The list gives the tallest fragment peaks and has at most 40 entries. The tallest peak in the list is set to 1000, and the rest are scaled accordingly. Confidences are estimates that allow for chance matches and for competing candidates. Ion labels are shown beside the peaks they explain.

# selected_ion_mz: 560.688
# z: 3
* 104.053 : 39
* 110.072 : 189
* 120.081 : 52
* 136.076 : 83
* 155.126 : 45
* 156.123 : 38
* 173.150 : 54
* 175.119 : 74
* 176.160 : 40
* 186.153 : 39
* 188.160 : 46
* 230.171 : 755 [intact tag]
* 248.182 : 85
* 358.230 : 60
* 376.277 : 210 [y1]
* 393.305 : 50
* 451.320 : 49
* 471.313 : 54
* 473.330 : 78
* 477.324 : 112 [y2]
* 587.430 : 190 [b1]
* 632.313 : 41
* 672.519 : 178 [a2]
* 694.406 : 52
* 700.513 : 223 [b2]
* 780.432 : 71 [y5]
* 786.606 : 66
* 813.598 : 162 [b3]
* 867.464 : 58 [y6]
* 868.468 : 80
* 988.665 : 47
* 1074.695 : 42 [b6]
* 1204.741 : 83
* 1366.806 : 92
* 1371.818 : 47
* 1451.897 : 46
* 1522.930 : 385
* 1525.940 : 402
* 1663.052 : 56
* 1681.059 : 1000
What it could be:
- (+229.16)-K(+229.16)LLSSSETK(+229.16) [99%]
Formula: C66[13C]12H137N14[15N]3O22 | Monoisotopic mass: 1679.0438 Da | Share of listed intensity explained: 37% | Cleavages seen: 7 of 8 | Protein match: Metastasis-associated protein MTA1 (MTA1, Q13330) | Position in protein: 670-678 | Organism: Homo sapiens | Residues the ladder does not order: none

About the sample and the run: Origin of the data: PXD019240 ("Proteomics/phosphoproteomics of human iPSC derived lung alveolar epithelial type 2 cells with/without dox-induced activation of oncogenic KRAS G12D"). Species sampled: Homo sapiens. The sample: strain: iPSC line with NKX2-1 GFP and SFTPC tdTomato reporters; material: iPSC-derived alveolar epithelial type 2 cells; genotype: doxycycline-inducible KRAS G12D in AAVS1; extract: whole proteome; tmt mix: doxycycline vs vehicle. Proteins were cut into peptides with trypsin. Instrument used: Q Exactive HF-X. These are deconvoluted peaks, so an ion of higher charge, the precursor included, can appear at its 1+ m/z.